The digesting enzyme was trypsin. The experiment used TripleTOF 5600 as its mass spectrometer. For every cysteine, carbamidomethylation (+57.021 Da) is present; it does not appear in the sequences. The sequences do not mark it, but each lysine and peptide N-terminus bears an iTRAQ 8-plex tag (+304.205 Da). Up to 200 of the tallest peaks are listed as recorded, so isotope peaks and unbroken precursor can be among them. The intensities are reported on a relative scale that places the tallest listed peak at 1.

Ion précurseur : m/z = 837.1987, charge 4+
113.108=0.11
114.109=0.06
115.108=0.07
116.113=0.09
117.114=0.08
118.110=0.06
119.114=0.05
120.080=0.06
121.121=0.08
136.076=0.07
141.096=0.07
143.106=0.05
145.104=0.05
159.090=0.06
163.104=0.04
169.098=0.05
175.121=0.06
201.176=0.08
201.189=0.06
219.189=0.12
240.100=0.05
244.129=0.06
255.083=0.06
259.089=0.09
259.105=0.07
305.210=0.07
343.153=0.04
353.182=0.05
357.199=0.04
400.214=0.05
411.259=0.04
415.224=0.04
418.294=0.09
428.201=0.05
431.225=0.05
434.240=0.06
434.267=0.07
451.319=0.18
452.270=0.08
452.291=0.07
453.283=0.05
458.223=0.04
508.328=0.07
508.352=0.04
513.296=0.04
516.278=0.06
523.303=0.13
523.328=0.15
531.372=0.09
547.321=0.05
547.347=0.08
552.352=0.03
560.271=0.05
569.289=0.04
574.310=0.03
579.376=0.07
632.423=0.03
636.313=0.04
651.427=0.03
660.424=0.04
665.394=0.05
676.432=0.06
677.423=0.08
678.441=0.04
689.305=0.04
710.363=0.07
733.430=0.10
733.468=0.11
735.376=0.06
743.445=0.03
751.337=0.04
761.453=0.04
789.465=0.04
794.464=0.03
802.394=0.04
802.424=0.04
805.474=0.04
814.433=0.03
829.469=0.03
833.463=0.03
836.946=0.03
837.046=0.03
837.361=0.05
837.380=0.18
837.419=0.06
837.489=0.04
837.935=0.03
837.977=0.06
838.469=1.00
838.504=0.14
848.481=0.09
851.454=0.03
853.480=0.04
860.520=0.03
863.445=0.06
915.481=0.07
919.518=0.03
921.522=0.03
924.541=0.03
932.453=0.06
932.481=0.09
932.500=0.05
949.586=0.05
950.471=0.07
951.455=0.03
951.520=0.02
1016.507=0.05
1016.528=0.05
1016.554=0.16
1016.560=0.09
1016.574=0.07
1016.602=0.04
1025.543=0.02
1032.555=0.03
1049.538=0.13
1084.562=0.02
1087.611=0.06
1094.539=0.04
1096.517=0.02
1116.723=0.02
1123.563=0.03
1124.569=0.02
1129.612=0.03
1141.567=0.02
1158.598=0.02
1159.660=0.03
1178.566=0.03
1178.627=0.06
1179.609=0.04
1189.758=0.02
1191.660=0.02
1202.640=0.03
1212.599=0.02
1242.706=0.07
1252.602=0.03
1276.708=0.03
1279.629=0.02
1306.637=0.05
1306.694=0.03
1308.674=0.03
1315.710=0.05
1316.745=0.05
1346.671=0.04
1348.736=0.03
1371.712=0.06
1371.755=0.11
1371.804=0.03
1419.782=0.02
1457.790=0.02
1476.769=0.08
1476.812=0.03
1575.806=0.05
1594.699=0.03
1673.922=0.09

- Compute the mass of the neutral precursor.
  Evaluating 4 × (m/z − 1.00728) gives 3344.766 Da.

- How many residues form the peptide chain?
  Number of residues: 28.

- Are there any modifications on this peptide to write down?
  Yes. Modification list: deamidation on N23.

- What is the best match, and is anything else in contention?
  FAPDQSVEQLGVSGVLVLDAPAN(deam)GPAGK (confidence 95%)

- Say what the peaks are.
  113.108: reporter ion; 114.109: reporter ion; 115.108: reporter ion; 116.113: reporter ion; 117.114: reporter ion; 118.110: reporter ion; 119.114: reporter ion; 121.121: reporter ion; 244.129: internal GVS; 451.319: y(1)+; 452.291: b(1)+; 523.328: b(2)+; 579.376: y(3)+; 676.432: y(4)+; 805.474: y(14)-NH3++; 848.481: y(6)+; 863.445: b(5)+; 919.518: y(7)+; 932.481: b(6)-H2O+; 950.471: b(6)+; 1016.574: y(8)+; 1049.538: b(7)+; 1087.611: y(9)+; 1178.627: b(8)+; 1202.640: y(10)+; 1306.637: b(9)+; 1315.710: y(11)+; 1476.769: b(11)+; 1575.806: b(12)+

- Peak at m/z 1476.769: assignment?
  Assignment for m/z 1476.769: b(11)+, i.e. the first 11 residues (FAPDQSVEQLG), charge 1+.

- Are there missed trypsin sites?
  None present.

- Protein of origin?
  PDZ domain-containing protein (Ahy_A05g022569, A0A445D108), residues 345 to 372 (other genes whose proteins hold it: 1).

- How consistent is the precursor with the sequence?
  The error is -12.6 ppm, given a calculated m/z of 837.2092.